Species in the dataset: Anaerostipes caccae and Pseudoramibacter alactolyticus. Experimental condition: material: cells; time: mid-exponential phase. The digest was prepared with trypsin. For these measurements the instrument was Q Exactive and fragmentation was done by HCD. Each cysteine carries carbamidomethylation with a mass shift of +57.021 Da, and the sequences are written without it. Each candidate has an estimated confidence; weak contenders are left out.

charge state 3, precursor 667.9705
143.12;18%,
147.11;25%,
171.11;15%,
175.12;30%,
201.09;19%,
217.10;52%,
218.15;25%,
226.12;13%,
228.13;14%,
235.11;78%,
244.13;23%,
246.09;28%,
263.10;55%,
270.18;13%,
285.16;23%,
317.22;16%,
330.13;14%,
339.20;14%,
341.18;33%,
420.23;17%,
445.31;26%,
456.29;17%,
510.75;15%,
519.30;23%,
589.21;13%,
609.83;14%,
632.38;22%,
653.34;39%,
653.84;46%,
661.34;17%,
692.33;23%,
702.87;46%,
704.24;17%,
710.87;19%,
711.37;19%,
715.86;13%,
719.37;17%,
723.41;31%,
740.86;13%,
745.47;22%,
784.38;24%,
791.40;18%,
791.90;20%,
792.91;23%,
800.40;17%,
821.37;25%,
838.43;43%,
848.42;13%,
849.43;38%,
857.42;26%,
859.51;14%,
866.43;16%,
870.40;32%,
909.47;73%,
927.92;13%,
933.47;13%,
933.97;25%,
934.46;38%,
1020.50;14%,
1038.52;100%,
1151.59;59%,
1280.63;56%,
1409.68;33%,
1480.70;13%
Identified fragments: 147.11 is y1 +K, 218.15 is y2 +A, 317.22 is y3 +V, 445.31 is y4 +K, 723.41 is y6 +YD, 838.43 is y7 +D, 909.47 is y8 +A, 1038.52 is y9 +E, 1151.59 is y10 +I, 1280.63 is y11 +E, 1409.68 is y12 +E, 1480.70 is y13 +A, 740.86 is y13²⁺, 784.38 is y14²⁺ +S, 870.40 is y16²⁺ +GN[Deamidated], 927.92 is y17²⁺ +D, 263.10 is b2 +FD, 1020.50 is y9-H2O, 510.75 is y9-H2O²⁺, 704.24 is b7-H2O, 235.11 is a2, 143.12 is int(VA-CO), 171.11 is int(VA), 201.09 is int(AE), 244.13 is int(DK), 330.13 is int(AEE)
Ranked matches:
1. FDGN[Deamidated]SAEEIEADYDKVAK (confidence 95%)
Modifications: deamidation on N4
Molecular formula: C86H128N20O35
Theoretical neutral mass: 2000.8851 Da
Explained intensity: 49%
Backbone bonds with an ion: 15 of 17
Protein: Glycolate oxidase, subunit GlcD (ANACAC_01353, B0MCR1)
Protein positions: 286-303
Protein's organism: Anaerostipes caccae
Stretches of unproven order: G3-N4, Y13-D14